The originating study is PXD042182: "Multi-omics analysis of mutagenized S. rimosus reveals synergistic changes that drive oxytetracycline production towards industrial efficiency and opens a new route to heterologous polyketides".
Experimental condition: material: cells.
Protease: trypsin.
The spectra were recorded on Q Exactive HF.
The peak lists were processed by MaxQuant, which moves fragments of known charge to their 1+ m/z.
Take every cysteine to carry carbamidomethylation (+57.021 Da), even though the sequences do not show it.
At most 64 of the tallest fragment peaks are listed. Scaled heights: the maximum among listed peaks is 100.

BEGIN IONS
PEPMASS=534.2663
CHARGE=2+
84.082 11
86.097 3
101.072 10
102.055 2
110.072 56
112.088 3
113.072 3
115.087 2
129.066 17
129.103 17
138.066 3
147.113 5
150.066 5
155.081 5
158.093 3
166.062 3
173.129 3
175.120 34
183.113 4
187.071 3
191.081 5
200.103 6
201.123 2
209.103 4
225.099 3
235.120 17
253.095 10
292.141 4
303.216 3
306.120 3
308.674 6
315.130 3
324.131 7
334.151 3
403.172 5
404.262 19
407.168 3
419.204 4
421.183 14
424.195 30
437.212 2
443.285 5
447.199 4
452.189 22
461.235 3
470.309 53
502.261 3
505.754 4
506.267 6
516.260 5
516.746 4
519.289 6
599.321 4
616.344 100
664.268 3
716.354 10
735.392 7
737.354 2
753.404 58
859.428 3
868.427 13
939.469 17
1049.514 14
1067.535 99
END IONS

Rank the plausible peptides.
GAADHPDTKR
Probability: 0.99
Close rivals: none

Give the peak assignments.
y5 (616.344), y6 (753.404), imm(H) (110.072), y1 (175.120), a5 (424.195), b5 (452.189), y3 (404.262), b2 (129.066), internal HP (235.120), y8 (939.469), internal ADHP (421.183), y7 (868.427), imm(K-NH3) (84.082), a2 (101.072), internal DH (253.095), y6-H2O (735.392), internal ADH (324.131), b3 (200.103), y4 (519.289), y5²⁺ (308.674), y9²⁺ (505.754), y5-NH3 (599.321), b7 (664.268), y1-NH3 (158.093), b4 (315.130), internal DH-CO (225.099), imm(R-NH3) (112.088), y4-NH3 (502.261), internal AD (187.071), y2 (303.216), y8-H2O²⁺ (461.235)

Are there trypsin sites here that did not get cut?
n = 1; after K9.

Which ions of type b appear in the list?
b2, b3, b4, b5 and b7.

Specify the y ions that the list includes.
y1, y2, y3, y4, y5, y6, y7, y8 and y9.